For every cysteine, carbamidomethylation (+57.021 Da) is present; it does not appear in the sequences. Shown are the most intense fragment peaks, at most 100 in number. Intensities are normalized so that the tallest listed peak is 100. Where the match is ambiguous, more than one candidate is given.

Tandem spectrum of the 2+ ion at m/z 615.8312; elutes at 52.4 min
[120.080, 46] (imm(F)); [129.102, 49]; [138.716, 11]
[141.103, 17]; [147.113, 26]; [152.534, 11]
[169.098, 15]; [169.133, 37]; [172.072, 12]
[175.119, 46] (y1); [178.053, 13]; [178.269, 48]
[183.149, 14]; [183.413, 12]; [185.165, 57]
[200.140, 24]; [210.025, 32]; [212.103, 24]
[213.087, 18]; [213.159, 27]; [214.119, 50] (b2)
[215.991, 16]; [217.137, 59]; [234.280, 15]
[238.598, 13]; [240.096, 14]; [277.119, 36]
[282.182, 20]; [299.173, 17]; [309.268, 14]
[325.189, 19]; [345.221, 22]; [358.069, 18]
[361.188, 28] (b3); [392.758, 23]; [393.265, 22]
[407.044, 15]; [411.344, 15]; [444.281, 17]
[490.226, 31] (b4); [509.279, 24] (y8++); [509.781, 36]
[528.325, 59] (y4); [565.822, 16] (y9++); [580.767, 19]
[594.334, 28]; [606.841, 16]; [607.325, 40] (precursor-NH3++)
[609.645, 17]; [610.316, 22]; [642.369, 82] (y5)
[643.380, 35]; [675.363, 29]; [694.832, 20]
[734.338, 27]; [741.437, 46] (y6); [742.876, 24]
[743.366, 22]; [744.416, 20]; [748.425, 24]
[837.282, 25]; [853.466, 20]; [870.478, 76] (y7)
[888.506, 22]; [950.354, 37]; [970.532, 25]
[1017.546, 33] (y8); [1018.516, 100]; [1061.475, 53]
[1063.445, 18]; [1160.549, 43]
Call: (carb)-GLFEVNPQKR
Certainty: 85%
Lower-ranked matches: none in contention
Modified residues: carbamylation on the N-terminus
Chemical formula: C54H87N17O16
Calculated mass: 1229.6517 Da
Error: -3.1 ppm
Explained intensity: 28%
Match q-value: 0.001
Protein's organism: Mus musculus
Observed mass: 1229.648 Da

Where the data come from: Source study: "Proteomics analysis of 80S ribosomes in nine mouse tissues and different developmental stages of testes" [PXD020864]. Sample origin: Mus musculus. Recorded for this sample: material: kidney; time: adult; extract: 80S ribosome (monosome) proteins. The protease used was trypsin. The mass spectrometer used was Orbitrap Fusion Lumos, with HCD as the fragmentation method.